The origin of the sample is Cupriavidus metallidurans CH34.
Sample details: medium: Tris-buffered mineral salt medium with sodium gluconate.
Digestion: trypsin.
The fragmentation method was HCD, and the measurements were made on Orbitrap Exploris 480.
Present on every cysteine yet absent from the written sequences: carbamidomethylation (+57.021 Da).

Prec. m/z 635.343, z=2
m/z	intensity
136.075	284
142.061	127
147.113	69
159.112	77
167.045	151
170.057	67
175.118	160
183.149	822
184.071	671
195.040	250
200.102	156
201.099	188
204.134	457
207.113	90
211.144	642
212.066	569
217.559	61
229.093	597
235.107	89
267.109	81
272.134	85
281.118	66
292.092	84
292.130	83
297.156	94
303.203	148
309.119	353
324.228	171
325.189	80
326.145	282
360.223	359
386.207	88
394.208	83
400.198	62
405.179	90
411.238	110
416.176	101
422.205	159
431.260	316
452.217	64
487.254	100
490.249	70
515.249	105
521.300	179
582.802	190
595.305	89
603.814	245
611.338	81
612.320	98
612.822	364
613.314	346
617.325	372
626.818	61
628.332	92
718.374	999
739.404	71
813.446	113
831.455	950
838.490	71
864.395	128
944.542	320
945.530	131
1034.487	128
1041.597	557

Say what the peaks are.
y1+ = 147.113 | internal-PL-CO = 183.149 | a2+ = 201.099 | y2+ = 204.134 | internal-PL = 211.144 | b2-NH3+ = 212.066 | b2+ = 229.093 | y3+ = 303.203 | b3-NH3+ = 309.119 | internal-PLL = 324.228 | internal-NPL = 325.189 | b3+ = 326.145 | y4+ = 360.223 | b4-NH3+ = 422.205 | y5+ = 431.260 | y11++ = 521.300 | internal-PLLTGE = 611.338 | y7+ = 617.325 | y8+ = 718.374 | y9-H2O+ = 813.446 | y9+ = 831.455 | y10+ = 944.542 | y11+ = 1041.597

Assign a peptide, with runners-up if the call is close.
NNPLLTGEAGVGK
ID confidence: 0.99

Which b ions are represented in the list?
b2 and b3.

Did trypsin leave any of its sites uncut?
Zero missed sites.

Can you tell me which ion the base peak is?
m/z 718.374: y8+, the last 8 residues (TGEAGVGK), charge 1+.

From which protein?
ATPase and specificity subunit of ClpA-ClpP ATP-dependent serine protease, chaperone activity (clpA, Q1LJB1), residues 209 to 221.